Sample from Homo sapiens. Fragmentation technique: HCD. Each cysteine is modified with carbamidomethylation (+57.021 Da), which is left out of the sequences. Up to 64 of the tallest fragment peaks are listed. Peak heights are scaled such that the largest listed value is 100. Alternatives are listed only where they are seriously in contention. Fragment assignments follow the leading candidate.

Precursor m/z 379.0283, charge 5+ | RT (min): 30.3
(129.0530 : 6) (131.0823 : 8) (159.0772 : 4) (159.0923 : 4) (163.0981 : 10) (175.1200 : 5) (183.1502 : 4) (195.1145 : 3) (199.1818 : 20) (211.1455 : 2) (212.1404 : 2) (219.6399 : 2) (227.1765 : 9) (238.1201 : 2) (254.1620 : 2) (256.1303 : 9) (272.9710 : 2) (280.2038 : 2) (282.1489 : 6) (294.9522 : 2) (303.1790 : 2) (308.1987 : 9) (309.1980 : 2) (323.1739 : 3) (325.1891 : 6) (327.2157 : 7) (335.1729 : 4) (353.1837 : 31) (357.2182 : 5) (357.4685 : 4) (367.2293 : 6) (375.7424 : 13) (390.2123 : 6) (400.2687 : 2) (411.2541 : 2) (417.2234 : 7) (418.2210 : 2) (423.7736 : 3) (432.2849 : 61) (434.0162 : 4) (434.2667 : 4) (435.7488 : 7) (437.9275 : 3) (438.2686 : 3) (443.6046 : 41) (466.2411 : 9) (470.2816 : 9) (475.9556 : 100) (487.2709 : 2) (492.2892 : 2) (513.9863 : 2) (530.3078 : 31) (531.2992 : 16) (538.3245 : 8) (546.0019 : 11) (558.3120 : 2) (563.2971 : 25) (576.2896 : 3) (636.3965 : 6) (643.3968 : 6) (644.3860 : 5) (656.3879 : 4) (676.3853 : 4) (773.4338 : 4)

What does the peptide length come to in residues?
17 residues in total.

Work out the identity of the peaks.
y1 (175.12), y3 (400.27), y5++ (327.22), y6++ (375.74), y7++ (432.28), y9++ (538.32), y10+++ (411.25), y11+++ (443.60), y12+++ (475.96), y14+++ (546.00), b2 (159.08), b3 (256.13), b4 (353.18), y2-H2O (254.16), y5-NH3 (636.40), y6-NH3++ (367.23), y7-NH3++ (423.77), y11-NH3++ (656.39), b3-H2O (238.12), b4-H2O (335.17), a2 (131.08), a4 (325.19), PL-CO internal (183.15), PP internal (195.11), PL internal (211.15), PPL internal (308.20), PRPD internal (466.24), PPRPD internal (563.30), PPRPDL internal (676.39)

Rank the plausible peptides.
SAPPLPPRPDLPPRKPR (almost certain, 99%)

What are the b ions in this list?
b2, b3 and b4.